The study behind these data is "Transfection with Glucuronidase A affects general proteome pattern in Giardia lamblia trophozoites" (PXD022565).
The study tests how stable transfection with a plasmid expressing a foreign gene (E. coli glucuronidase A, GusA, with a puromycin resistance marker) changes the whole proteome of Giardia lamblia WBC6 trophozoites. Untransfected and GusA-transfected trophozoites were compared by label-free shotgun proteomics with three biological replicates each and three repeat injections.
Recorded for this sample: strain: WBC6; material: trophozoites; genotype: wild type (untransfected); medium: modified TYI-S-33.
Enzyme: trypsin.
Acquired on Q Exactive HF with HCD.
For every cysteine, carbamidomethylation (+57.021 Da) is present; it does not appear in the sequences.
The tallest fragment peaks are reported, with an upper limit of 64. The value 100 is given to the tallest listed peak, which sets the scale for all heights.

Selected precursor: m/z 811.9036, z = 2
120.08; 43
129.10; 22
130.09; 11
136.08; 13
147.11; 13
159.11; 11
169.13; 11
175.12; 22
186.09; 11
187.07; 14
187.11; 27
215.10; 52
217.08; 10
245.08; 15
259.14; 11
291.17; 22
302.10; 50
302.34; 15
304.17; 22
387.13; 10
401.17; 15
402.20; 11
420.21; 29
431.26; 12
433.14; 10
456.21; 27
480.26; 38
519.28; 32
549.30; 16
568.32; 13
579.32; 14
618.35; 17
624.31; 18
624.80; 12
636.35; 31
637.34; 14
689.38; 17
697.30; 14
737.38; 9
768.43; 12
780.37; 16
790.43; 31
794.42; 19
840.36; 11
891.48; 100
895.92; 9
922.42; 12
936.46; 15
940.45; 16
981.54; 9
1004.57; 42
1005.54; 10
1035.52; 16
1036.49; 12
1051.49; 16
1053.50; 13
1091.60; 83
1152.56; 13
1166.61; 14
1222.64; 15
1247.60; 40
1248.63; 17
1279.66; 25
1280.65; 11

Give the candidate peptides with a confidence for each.
VDEGMSITTAVVEGSK
Est. probability: 99%
Runners-up: n/a

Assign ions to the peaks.
y9+ = 891.48 | y11+ = 1091.60 | b2+ = 215.10 | int DEG = 302.10 | y10+ = 1004.57 | y5+ = 519.28 | y8+ = 790.43 | y4+ = 420.21 | a2+ = 187.11 | y13+ = 1279.66 | y1-H2O+ = 129.10 | y3+ = 291.17 | y7+ = 689.38 | y6+ = 618.35 | b4+ = 401.17 | y12+ = 1222.64 | int DE = 245.08 | int EG = 187.07 | y1+ = 147.11 | y1-NH3+ = 130.09 | y4-H2O+ = 402.20 | int DE-CO = 217.08

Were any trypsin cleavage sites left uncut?
The peptide contains none.